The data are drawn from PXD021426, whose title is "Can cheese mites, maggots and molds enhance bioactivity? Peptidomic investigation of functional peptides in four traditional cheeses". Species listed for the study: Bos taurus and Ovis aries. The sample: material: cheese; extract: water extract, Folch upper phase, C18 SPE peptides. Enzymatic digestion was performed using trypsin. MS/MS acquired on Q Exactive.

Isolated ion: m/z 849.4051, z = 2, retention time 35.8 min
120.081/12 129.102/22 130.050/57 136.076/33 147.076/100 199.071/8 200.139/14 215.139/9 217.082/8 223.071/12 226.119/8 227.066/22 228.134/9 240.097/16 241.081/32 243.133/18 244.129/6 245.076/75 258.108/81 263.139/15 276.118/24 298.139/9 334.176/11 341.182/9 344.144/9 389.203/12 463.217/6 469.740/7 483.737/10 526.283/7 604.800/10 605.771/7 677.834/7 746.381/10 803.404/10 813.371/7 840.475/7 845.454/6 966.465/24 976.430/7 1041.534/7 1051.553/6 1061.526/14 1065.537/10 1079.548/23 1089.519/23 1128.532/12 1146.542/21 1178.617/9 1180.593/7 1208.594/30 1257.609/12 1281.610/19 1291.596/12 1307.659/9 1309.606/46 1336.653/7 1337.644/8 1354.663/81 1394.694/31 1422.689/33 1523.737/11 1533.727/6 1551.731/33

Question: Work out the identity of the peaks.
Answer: y1 +Q = 147.076, y2 +E = 276.118, y3 +L = 389.203, y8 = 1041.534, y10 +SE = 1257.609, y11 +P = 1354.663, y11^2+ = 677.834, b2 +ED = 245.076, b3 +V = 344.144, b7 = 813.371, b8 +Y = 976.430, b9 +L = 1089.519, b10 +G = 1146.542, b11 +Y = 1309.606, b12 +L = 1422.689, b13 +E = 1551.731, y1-17 = 130.050, y2-18 = 258.108, y11-18 = 1336.653, y11-17 = 1337.644, b2-18 = 227.066, b10-18 = 1128.532, b11-18 = 1291.596, b13-18 = 1533.727, a2 = 217.082, a9 = 1061.526, a11 = 1281.610, a12 = 1394.694, a13 = 1523.737, LE-28 internal = 215.139, LE internal = 243.133, YLG internal = 334.176, GYLE internal = 463.217, PSERYL internal = 746.381, Imm-Y = 136.076

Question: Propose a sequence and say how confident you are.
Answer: EDVPSERYLGYLEQ
ID confidence: firm
Competing matches: none

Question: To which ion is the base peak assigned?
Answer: The peak at m/z 147.076 is the ion y1, which here means the last residue (Q), charge 1+.